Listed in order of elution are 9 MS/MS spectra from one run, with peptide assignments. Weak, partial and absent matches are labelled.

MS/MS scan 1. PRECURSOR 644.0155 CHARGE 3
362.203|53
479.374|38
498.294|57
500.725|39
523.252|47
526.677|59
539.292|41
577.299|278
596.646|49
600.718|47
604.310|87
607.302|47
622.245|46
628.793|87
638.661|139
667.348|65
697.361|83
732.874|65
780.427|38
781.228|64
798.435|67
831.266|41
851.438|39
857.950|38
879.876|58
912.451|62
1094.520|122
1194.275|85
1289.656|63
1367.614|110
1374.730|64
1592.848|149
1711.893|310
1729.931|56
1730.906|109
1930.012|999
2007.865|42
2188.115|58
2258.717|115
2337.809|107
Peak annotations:
y5: 667.35
y10: 1094.52
y11^2 +I: 604.31
y15: 1592.85
y16 +H: 1729.93
y13-H2O: 1374.73
y16-H2O: 1711.89
b6-H2O: 577.30
p: 1930.01
Peptide call: SLHSIGKIGGAQNRNYSK
Assignment confidence: 90%
Modified residues: none | Molecular formula: C82H136N28O26 | Calculated mass: 1929.0181 Da | Intensity explained: 52% | Bond coverage: 5 of 17 | From protein: Macrophage migration inhibitory factor (Mif, P34884) | Residues: 61-78 | Organism: Mus musculus | Observed mass: 1929.025 Da

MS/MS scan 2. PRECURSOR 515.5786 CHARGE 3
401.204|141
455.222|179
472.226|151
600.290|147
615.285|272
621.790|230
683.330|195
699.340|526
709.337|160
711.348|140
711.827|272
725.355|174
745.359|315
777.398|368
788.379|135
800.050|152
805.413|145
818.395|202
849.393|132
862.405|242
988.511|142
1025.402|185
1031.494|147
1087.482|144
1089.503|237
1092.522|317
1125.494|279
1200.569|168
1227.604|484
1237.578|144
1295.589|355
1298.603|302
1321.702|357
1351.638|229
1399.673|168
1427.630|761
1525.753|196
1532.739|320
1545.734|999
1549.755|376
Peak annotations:
y4: 455.22
y6 +PF: 699.34
y7 +Y: 862.41
y10^2 +HKD: 621.79
b6: 683.33
b8^2 +YP: 472.23
b11 +FHA: 1298.60
b12 +E: 1427.63
Peptide call: CAKHKDYPFHAEV
Assignment confidence: 99%
Modified residues: none | Molecular formula: C70H101N19O19S | Calculated mass: 1543.7242 Da | Intensity explained: 24% | Bond coverage: 7 of 12 | From protein: Aldo-keto reductase family 1 member B1 (Akr1b1, P45376) | Residues: 304-316 | Organism: Mus musculus | Observed mass: 1543.714 Da

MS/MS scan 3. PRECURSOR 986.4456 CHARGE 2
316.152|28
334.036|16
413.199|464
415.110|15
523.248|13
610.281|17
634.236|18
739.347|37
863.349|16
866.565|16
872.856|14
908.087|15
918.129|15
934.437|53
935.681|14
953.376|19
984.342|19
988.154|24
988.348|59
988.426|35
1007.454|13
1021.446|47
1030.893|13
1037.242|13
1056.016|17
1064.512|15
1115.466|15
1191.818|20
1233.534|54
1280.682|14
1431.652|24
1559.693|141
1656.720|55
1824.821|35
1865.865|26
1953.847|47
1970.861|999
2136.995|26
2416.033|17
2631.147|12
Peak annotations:
y3 +PAE: 316.15
y4 +P: 413.20
b9: 934.44
b10 +S: 1021.45
b12 +PD: 1233.53
b14 +PT: 1431.65
b15 +Q: 1559.69
b16 +P: 1656.72
b18 +PA: 1824.82
y5-H2O: 523.25
Peptide call: PAVEEEAHASPDPTQPPAE
Assignment confidence: 90%
Modified residues: none | Molecular formula: C84H126N22O33 | Calculated mass: 1970.8858 Da | Intensity explained: 36% | Bond coverage: 7 of 18 | From protein: Alpha-adducin (Add1, Q9QYC0) | Residues: 656-674 | Organism: Mus musculus | Observed mass: 1970.877 Da

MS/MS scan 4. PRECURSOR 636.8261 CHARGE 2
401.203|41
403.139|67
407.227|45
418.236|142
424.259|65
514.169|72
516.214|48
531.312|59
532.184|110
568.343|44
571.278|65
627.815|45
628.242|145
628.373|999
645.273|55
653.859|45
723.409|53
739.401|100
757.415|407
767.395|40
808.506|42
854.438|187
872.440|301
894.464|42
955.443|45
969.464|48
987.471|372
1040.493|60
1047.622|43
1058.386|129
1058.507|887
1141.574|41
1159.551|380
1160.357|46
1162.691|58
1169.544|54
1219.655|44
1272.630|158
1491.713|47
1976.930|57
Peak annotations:
y4: 418.24
y5 +L: 531.31
y6 +P: 628.37
y7 +E: 757.42
y8 +D: 872.44
y9 +D: 987.47
y10 +A: 1058.51
y11 +T: 1159.55
b4: 401.20
b6 +DE: 645.27
y7-H2O: 739.40
y8-H2O: 854.44
y9-H2O: 969.46
y10-H2O: 1040.49
y11-H2O^2: 571.28
p-H2O^2: 627.82
p: 1272.63
Peptide call: ITADDEPLGRVS
Assignment confidence: 99%
Modified residues: none | Molecular formula: C53H89N15O21 | Calculated mass: 1271.6357 Da | Intensity explained: 76% | Bond coverage: 8 of 11 | From protein: Peptidyl-prolyl cis-trans isomerase A (Ppia, P17742) | Residues: 10-21 | Organism: Mus musculus | Observed mass: 1271.638 Da

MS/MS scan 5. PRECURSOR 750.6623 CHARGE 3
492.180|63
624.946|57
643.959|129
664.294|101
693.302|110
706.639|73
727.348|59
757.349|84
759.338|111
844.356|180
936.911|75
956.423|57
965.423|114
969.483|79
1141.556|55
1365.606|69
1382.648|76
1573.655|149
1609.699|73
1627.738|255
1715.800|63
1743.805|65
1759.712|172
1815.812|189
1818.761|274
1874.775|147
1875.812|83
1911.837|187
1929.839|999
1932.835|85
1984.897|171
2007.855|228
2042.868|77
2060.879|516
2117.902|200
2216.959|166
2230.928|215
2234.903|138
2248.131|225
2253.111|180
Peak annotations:
y7: 492.18
b8: 969.48
b13: 1382.65
b14^2 +M: 757.35
b16 +GG: 1627.74
b18 +MG: 1815.81
b19^2 +G: 936.91
b20 +G: 1929.84
b20^2: 965.42
b21 +M: 2060.88
b22 +G: 2117.90
b20-H2O: 1911.84
b20-H2O^2: 956.42
b21-H2O: 2042.87
Peptide call: EIPKEEKDPGMGAMGGMGGGMGGG
Assignment confidence: 90%
Modified residues: none | Molecular formula: C90H148N26O33S4 | Calculated mass: 2248.9585 Da | Intensity explained: 47% | Bond coverage: 10 of 23 | From protein: 60 kDa heat shock protein, mitochondrial (Hspd1, P63038) | Residues: 548-571 | Organism: Mus musculus | Observed mass: 2248.965 Da

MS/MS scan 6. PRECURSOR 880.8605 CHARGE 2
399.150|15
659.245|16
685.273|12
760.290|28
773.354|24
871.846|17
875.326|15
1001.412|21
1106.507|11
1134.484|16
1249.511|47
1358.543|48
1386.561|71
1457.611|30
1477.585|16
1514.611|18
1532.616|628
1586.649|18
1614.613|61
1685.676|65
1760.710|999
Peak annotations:
y6: 659.25
y7 +T: 760.29
y8 +D: 875.33
y13: 1532.62
b12: 1477.59
b14 +HA: 1685.68
y13-H2O: 1514.61
p-H2O^2: 871.85
p: 1760.71
int(PRQEFD): 773.35
Peptide call: [Acetyl]-ADPRQEFDTMEDHAG
Assignment confidence: 90%
Modified residues: acetylation on the N-terminus | Molecular formula: C72H105N21O29S | Calculated mass: 1759.7108 Da | Intensity explained: 84% | Bond coverage: 6 of 14 | From protein: Microtubule-associated protein tau (Mapt, P10637) | Residues: 2-16 | Organism: Mus musculus | Observed mass: 1759.706 Da

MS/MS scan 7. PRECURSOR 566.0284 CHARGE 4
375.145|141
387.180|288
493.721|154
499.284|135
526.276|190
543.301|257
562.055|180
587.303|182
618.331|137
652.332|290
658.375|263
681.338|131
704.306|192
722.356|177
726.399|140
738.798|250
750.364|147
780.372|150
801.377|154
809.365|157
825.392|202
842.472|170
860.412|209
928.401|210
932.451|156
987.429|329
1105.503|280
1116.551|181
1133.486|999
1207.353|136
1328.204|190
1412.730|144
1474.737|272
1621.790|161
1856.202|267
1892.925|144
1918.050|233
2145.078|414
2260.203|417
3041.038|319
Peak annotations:
b10^2: 493.72
b11 +F: 1133.49
y12-NH3^2: 722.36
y16-NH3^2: 932.45
a11: 1105.50
Peptide call: PPDAEGPHGQFVQDKKVEPW
Assignment confidence: 60%
Observed mass: 2260.084 Da

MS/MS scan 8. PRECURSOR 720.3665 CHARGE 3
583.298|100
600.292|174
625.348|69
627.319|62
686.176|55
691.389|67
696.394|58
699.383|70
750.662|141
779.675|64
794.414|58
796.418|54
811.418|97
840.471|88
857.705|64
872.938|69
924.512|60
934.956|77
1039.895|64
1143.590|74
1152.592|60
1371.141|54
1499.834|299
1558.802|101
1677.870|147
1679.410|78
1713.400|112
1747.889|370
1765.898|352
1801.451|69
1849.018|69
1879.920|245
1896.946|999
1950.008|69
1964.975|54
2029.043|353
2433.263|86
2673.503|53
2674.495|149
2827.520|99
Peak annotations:
b7: 696.39
b8 +D: 811.42
b9 +I: 924.51
b17: 1765.90
b18 +M: 1896.95
b8-NH3: 794.41
b17-H2O: 1747.89
b18-NH3: 1879.92
Peptide call: PSAKQLADIGYKTFSASMML
Assignment confidence: 90%
Modified residues: none | Molecular formula: C96H155N23O29S2 | Calculated mass: 2158.0802 Da | Intensity explained: 42% | Bond coverage: 5 of 19 | From protein: Cytochrome c oxidase assembly protein COX14 (Cox14, Q8BH51) | Residues: 2-21 | Organism: Mus musculus | Observed mass: 2158.078 Da

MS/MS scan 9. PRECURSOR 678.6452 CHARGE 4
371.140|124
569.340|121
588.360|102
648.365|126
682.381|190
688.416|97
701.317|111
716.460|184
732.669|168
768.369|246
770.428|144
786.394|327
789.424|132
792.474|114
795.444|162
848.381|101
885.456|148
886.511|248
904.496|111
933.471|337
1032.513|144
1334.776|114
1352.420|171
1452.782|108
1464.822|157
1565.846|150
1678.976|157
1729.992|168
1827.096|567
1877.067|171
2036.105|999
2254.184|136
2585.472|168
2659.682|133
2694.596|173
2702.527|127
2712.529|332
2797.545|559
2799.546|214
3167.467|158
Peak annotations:
y5: 588.36
y6 +K: 716.46
y16: 1827.10
b7: 786.39
b8 +V: 885.46
b13: 1452.78
b14 +I: 1565.85
b7-H2O: 768.37
b16-H2O^2: 904.50
Peptide call: KVLEDNSVPQVKDIIFAVKKTLNI
Assignment confidence: 90%
Modified residues: none | Molecular formula: C124H211N31O36 | Calculated mass: 2710.5633 Da | Intensity explained: 24% | Bond coverage: 6 of 23 | From protein: Pyruvate dehydrogenase E1 component subunit beta, mitochondrial (Pdhb, Q9D051) | Residues: 336-359 | Organism: Mus musculus | Observed mass: 2710.552 Da

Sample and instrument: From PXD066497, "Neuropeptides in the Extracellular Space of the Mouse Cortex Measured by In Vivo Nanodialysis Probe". Organism: Mus musculus. The peptides were analyzed without enzymatic digestion. Data acquired on timsTOF Pro.